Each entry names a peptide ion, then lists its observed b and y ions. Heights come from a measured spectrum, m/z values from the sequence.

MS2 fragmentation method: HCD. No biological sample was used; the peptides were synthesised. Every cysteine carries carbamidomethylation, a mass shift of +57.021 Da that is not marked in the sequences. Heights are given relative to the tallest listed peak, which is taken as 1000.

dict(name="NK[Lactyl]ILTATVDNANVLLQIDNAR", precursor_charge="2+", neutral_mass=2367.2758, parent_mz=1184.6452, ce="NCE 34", peakList=[
    (175.119,1000,"y1"),
    (315.166,683,"b2"),
    (360.199,206,"y3"),
    (428.250,301,"b3"),
    (942.537,96,"y8"),
    (1340.728,127,"y12"),
    (1455.755,205,"y13"),
    (1655.871,139,"y15"),
    (1726.908,93,"y16"),
    (1827.956,91,"y17")
])

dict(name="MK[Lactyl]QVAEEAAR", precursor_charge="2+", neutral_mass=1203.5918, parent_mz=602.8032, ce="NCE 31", peakList=[
    (175.119,192,"y1"),
    (246.156,36,"y2"),
    (317.193,106,"y3"),
    (323.661,3,"y6^2"),
    (332.164,650,"b2"),
    (444.710,1,"b7^2"),
    (446.236,149,"y4"),
    (460.222,259,"b3"),
    (537.283,93,"y9^2"),
    (559.291,142,"b4"),
    (575.278,154,"y5"),
    (630.328,1,"b5"),
    (646.315,635,"y6"),
    (745.384,649,"y7"),
    (759.371,2,"b6"),
    (873.442,1000,"y8"),
    (888.413,2,"b7"),
    (959.450,5,"b8"),
    (1073.559,77,"y9")
])

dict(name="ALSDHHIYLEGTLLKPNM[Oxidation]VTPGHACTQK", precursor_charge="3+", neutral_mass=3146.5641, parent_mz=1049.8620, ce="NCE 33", peakList=[
    (376.219,79,"y3"),
    (469.230,51,"b8^2"),
    (524.246,189,"b5"),
    (525.772,87,"b9^2"),
    (590.293,159,"b10^2"),
    (618.804,152,"b11^2"),
    (661.305,498,"b6"),
    (669.328,129,"b12^2"),
    (774.389,415,"b7"),
    (801.367,95,"y7"),
    (937.453,250,"b8"),
    (1050.537,1000,"b9"),
    (1179.579,132,"b10"),
    (1236.601,132,"b11"),
    (1450.733,74,"b13"),
    (1563.817,108,"b14")
])

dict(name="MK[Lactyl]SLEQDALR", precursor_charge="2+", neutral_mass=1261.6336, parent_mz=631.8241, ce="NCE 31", peakList=[
    (175.119,1000,"y1"),
    (288.203,41,"y2"),
    (331.165,21,"b5^2"),
    (332.164,223,"b2"),
    (359.240,66,"y3"),
    (419.196,207,"b3"),
    (466.246,405,"y8^2"),
    (474.267,28,"y4"),
    (566.304,33,"y9^2"),
    (602.326,124,"y5"),
    (731.368,176,"y6"),
    (844.452,148,"y7"),
    (931.484,643,"y8"),
    (1131.600,33,"y9")
])

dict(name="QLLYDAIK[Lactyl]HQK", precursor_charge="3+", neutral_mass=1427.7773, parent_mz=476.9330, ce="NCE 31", peakList=[
    (138.089,61,"y2^2"),
    (147.113,799,"y1"),
    (206.619,70,"y3^2"),
    (242.150,255,"b2"),
    (275.171,277,"y2"),
    (306.677,98,"y4^2"),
    (355.234,27,"b3"),
    (398.737,389,"y6^2"),
    (412.230,559,"y3"),
    (456.251,450,"y7^2"),
    (518.297,52,"b4"),
    (537.783,1000,"y8^2"),
    (594.325,426,"y9^2"),
    (612.346,817,"y4"),
    (633.324,225,"b5"),
    (650.867,28,"y10^2"),
    (725.430,326,"y5"),
    (796.468,312,"y6"),
    (911.495,452,"y7"),
    (1074.558,52,"y8")
])

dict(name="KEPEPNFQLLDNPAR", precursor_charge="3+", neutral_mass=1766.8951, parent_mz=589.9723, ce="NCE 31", peakList=[
    (172.108,47,"y3^2"),
    (175.119,322,"y1"),
    (229.130,99,"y4^2"),
    (246.156,42,"y2"),
    (258.145,115,"b2"),
    (286.643,12,"y5^2"),
    (291.150,42,"b5^2"),
    (343.209,311,"y3"),
    (348.172,106,"b6^2"),
    (355.198,47,"b3"),
    (399.727,29,"y7^2"),
    (421.706,168,"b7^2"),
    (457.252,543,"y4"),
    (484.240,432,"b4"),
    (485.735,94,"b8^2"),
    (537.291,47,"y9^2"),
    (542.277,49,"b9^2"),
    (572.279,1000,"y5"),
    (581.293,78,"b5"),
    (642.838,20,"y11^2"),
    (685.363,843,"y6"),
    (695.336,597,"b6"),
    (755.886,5,"y13^2"),
    (798.447,846,"y7"),
    (842.404,150,"b7"),
    (926.505,161,"y8"),
    (970.463,226,"b8"),
    (1073.574,16,"y9"),
    (1083.547,85,"b9"),
    (1284.670,12,"y11")
])

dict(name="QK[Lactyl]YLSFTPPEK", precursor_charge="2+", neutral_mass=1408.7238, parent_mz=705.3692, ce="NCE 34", peakList=[
    (147.113,77,"y1"),
    (276.155,13,"y2"),
    (329.182,136,"b2"),
    (373.208,180,"y3"),
    (470.261,1000,"y4"),
    (492.245,62,"b3"),
    (571.309,107,"y5"),
    (605.329,10,"b4"),
    (632.316,10,"b10^2"),
    (692.361,6,"b5"),
    (718.377,51,"y6"),
    (805.409,244,"y7"),
    (918.493,142,"y8"),
    (940.477,8,"b7"),
    (1037.530,11,"b8"),
    (1081.556,201,"y9"),
    (1281.672,12,"y10")
])

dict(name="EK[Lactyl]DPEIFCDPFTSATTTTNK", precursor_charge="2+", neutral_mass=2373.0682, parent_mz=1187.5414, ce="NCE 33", peakList=[
    (147.113,100,"y1"),
    (261.156,115,"y2"),
    (330.166,211,"b2"),
    (362.203,143,"y3"),
    (445.193,309,"b3"),
    (463.251,231,"y4"),
    (564.299,297,"y5"),
    (665.346,284,"y6"),
    (671.288,90,"b5"),
    (736.384,128,"y7"),
    (784.372,188,"b6"),
    (823.416,312,"y8"),
    (924.463,228,"y9"),
    (931.441,88,"b7"),
    (1168.584,1000,"y11"),
    (1283.611,172,"y12")
])

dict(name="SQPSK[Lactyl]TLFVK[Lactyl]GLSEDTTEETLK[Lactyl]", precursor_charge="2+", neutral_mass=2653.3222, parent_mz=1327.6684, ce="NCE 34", peakList=[
    (216.098,323,"b2"),
    (691.351,192,"y5"),
    (893.446,170,"y7"),
    (1008.473,250,"y8"),
    (1137.516,152,"y9"),
    (1224.548,317,"y10"),
    (1394.653,1000,"y12"),
    (1594.769,506,"y13"),
    (1693.838,301,"y14"),
    (1840.906,155,"y15")
])

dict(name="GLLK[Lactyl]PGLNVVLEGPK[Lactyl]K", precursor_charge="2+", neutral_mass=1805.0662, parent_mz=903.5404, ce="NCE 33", peakList=[
    (147.113,48,"y1"),
    (171.113,109,"b2"),
    (284.197,156,"b3"),
    (444.282,67,"y3"),
    (484.313,63,"b4"),
    (501.303,161,"y4"),
    (581.366,20,"b5"),
    (630.346,96,"y5"),
    (661.888,105,"y12^2"),
    (743.430,156,"y6"),
    (761.946,73,"y13^2"),
    (842.498,93,"y7"),
    (941.567,36,"y8"),
    (1055.609,84,"y9"),
    (1168.694,17,"y10"),
    (1225.715,59,"y11"),
    (1305.778,25,"b12"),
    (1322.768,1000,"y12"),
    (1522.884,34,"y13")
])

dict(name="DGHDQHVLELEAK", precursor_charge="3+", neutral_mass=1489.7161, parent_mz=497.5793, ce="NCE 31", peakList=[
    (147.113,897,"y1"),
    (173.056,30,"b2"),
    (218.150,1000,"y2"),
    (295.163,25,"y5^2"),
    (310.115,230,"b3"),
    (345.633,994,"b6^2"),
    (347.193,299,"y3"),
    (351.705,20,"y6^2"),
    (395.167,491,"b7^2"),
    (425.142,346,"b4"),
    (451.709,165,"b8^2"),
    (460.277,539,"y4"),
    (469.769,103,"y8^2"),
    (516.231,649,"b9^2"),
    (533.798,23,"y9^2"),
    (553.200,322,"b5"),
    (572.773,154,"b10^2"),
    (589.319,878,"y5"),
    (591.312,65,"y10^2"),
    (637.294,159,"b11^2"),
    (659.841,51,"y11^2"),
    (672.813,13,"b12^2"),
    (688.352,11,"y12^2"),
    (690.259,556,"b6"),
    (702.403,942,"y6"),
    (789.327,188,"b7"),
    (801.472,216,"y7"),
    (902.411,39,"b8"),
    (938.531,9,"y8"),
    (1031.454,117,"b9"),
    (1066.589,3,"y9"),
    (1144.538,13,"b10")
])

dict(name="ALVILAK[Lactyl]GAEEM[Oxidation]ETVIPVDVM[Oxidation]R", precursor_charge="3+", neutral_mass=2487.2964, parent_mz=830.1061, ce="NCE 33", peakList=[
    (175.119,239,"y1"),
    (185.128,304,"b2"),
    (284.197,420,"b3"),
    (322.154,37,"y2"),
    (366.689,225,"y6^2"),
    (397.281,222,"b4"),
    (421.223,77,"y3"),
    (510.365,62,"b5"),
    (536.250,110,"y4"),
    (581.402,136,"b6"),
    (635.318,46,"y5"),
    (732.371,1000,"y6"),
    (781.518,87,"b7"),
    (845.455,228,"y7"),
    (944.523,109,"y8"),
    (1045.571,49,"y9"),
    (1174.614,116,"y10")
])

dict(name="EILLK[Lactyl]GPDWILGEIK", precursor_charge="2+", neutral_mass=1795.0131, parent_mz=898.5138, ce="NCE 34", peakList=[
    (147.113,95,"y1"),
    (243.134,584,"b2"),
    (260.197,127,"y2"),
    (356.218,446,"b3"),
    (389.239,24,"y3"),
    (446.261,221,"y4"),
    (469.302,48,"b4"),
    (535.798,24,"y9^2"),
    (559.345,279,"y5"),
    (664.366,52,"y11^2"),
    (669.418,19,"b5"),
    (672.429,99,"y6"),
    (858.508,170,"y7"),
    (973.535,34,"y8"),
    (1070.588,273,"y9"),
    (1127.609,1000,"y10"),
    (1327.726,355,"y11"),
    (1440.810,124,"y12"),
    (1553.894,39,"y13")
])